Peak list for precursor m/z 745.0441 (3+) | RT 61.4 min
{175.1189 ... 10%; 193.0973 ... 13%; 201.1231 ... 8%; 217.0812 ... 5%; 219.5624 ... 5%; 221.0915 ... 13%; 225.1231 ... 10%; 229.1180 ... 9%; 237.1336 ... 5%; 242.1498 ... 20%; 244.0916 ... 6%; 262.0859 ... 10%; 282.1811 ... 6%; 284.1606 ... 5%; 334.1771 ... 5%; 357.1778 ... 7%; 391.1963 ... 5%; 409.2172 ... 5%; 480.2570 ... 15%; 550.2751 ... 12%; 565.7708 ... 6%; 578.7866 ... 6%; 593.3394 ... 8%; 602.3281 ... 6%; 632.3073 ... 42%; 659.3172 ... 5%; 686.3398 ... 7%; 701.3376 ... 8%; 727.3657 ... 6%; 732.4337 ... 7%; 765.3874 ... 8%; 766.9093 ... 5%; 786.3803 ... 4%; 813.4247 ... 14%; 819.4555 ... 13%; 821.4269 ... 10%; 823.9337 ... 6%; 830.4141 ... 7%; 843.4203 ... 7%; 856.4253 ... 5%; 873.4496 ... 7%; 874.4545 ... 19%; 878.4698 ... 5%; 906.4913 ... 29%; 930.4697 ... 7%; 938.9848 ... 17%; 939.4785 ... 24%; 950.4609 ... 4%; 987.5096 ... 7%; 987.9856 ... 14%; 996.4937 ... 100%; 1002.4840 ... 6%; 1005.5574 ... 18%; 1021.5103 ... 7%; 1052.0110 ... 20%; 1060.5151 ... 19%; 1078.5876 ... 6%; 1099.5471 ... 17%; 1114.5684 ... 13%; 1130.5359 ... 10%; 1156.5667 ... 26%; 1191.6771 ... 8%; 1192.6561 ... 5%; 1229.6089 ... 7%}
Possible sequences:
* LQDETNLRLEAENNLAAYR 99%
Mods: none; Mass error: -1.3 ppm; Explained intensity: 45%; Bonds covered: 13 of 18; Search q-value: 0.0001; From protein: Glial fibrillary acidic protein (GFAP, P14136); Order taken from the database: L7-E10, A17-Y18
Ion assignments:
| m/z | ion |
|---|---|
| 175.1189 | y1 |
| 409.2172 | y3 |
| 480.2570 | y4 |
| 593.3394 | y5 |
| 821.4269 | y7 |
| 950.4609 | y8 |
| 1021.5103 | y9 |
| 766.9093 | y13²⁺ |
| 823.9337 | y14²⁺ |
| 874.4545 | y15²⁺ |
| 938.9848 | y16²⁺ |
| 996.4937 | y17²⁺ |
| 1060.5151 | y18²⁺ |
| 242.1498 | b2 |
| 357.1778 | b3 |
| 930.4697 | y16-NH3²⁺ |
| 987.9856 | y17-NH3²⁺ |
| 1052.0110 | y18-NH3²⁺ |
| 225.1231 | b2-NH3 |
| 939.4785 | b17-H2O²⁺ |
| 244.0916 | int QD |

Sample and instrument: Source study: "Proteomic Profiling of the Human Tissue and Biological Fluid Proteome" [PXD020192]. Organism of origin: Homo sapiens. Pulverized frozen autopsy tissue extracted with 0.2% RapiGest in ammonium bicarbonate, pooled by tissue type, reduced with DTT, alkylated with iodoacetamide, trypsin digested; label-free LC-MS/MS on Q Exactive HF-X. The digestion used trypsin. Spectra were acquired by HCD fragmentation.